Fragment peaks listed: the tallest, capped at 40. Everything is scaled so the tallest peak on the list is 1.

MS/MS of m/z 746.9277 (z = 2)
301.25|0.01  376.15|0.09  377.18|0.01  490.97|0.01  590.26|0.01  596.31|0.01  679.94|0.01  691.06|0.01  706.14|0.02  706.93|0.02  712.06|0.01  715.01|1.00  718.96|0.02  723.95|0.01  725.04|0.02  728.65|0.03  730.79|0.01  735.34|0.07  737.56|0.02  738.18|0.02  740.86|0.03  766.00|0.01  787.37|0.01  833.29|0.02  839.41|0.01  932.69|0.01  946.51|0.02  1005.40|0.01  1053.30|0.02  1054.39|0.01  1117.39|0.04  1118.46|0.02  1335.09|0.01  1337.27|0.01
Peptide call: (tmt)-AM(ox)VLNEVDK(tmt)
Probability: 90%
Theoretical neutral mass: 1491.8373 Da
Backbone bonds with an ion: 2 of 8
Precursor neutral mass: 1491.841 Da
Cleavage: one end was not made by the enzyme
Marked peaks:
y1: 376.15
y1 isotope: 377.18
y5: 833.29
b8: 1117.39
b8 isotope: 1118.46

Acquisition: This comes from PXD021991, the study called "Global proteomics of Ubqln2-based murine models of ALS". The study covers Homo sapiens and Mus musculus. The study asks how loss or mutation of the proteasome shuttle UBQLN2, linked to familial ALS/FTD, changes the proteome of mouse neural tissue. This dataset is one TMT10-plex of hippocampus from Ubqln2 knockout and wild-type littermate male mice. It was split into 12 high-pH reversed-phase fractions, each analysed by SPS-MS3. Recorded for this sample: material: hippocampus; tmt channels: Ubqln2 knockout and wild type littermates mixed; method: TMT10-plex SPS-MS3, Orbitrap Fusion; fraction: 7. For digestion, trypsin was used. Spectra were acquired by CID fragmentation. Fragment m/z values are accurate only to about 0.5.